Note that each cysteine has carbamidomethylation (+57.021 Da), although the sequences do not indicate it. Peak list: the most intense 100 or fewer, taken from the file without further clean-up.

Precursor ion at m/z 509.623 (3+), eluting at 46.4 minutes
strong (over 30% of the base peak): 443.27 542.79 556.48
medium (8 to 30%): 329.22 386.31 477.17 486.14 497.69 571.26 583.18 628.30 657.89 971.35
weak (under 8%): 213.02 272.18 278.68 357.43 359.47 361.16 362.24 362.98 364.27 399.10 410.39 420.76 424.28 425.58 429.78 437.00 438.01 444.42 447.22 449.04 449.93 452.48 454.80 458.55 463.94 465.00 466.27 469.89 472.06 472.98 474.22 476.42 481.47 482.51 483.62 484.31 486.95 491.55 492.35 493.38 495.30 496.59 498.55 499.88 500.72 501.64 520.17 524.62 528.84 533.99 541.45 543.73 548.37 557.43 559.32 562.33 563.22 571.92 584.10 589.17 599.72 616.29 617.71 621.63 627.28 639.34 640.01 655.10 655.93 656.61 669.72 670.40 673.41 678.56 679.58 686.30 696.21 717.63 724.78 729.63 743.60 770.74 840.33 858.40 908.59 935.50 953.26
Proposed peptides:
1. IVGEALSSTILGGGPR	99%
PTMs: none
Chemical formula: C66H115N19O22
Neutral mass: 1525.847 Da
Residues the ladder does not order: I1-V2, G3-E4, A5-L6, S8-T9, P15-R16
Assignments:
272.18 y2
329.22 y3
386.31 y4
399.10 b4
443.27 y5
444.42 y5 isotope
472.98 y10^2
477.17 b10-H2O^2
486.14 b10^2
542.79 b11^2
556.48 y6
557.43 y6 isotope
571.26 b12^2
583.18 b6
584.10 b6 isotope
628.30 b14^2
657.89 y14^2
670.40 b7
858.40 b9
971.35 b10

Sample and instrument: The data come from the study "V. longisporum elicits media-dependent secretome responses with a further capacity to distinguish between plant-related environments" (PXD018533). Species of origin: Verticillium longisporum. Conditions of this sample: strain: Vl43; material: culture supernatant (exoproteome); medium: simulated xylem medium; time: 4 days in test medium after 4 days pre-culture. Protein cleavage by trypsin. Instrument: LTQ Orbitrap Velos (fragmentation by CID). The fragment scans are low resolution (about ±0.5 m/z).